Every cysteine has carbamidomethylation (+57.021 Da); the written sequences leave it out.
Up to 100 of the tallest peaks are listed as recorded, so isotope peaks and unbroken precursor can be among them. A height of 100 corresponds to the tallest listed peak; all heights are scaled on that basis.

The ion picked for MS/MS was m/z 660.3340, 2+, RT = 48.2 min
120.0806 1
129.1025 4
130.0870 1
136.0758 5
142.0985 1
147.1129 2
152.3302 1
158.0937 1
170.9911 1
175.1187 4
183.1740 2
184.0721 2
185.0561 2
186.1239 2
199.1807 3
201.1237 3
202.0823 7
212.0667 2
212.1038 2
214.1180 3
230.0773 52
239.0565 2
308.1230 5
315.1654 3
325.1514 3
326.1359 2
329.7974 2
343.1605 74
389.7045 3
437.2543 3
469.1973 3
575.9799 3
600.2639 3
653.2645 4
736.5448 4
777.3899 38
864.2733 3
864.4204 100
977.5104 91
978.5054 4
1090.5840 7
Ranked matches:
1. NDIISPNEYVR: 99%
Modifications: none
Calculated mass: 1318.6517 Da
Cleavages seen: 6 of 10
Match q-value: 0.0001
Protein match: Coatomer subunit beta, putative (PF3D7_1429800, Q8ILG6)
Residues: 108-118
Species: Plasmodium falciparum
Neutral mass: 1318.653 Da
Residues the ladder does not order: N1-D2, P6-E8, Y9-V10
Ions assigned: imm Y at 136.08, y1-NH3+ at 158.09, y1+ at 175.12, int(IS) at 201.12, a2+ at 202.08, b2-H2O+ at 212.07, int(PN) at 212.10, b2+ at 230.08, a3+ at 315.17, b3-H2O+ at 325.15, b3-NH3+ at 326.14, b3+ at 343.16, y3+ at 437.25, y6+ at 777.39, y7+ at 864.42, y8+ at 977.51, y8+ iso1 at 978.51, y9+ at 1090.58

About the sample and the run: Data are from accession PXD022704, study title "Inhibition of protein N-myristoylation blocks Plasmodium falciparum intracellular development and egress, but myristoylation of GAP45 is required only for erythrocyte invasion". Derived from Plasmodium falciparum 3D7. Proteolysis was carried out with trypsin. The mass spectrometer used for acquisition was Q Exactive.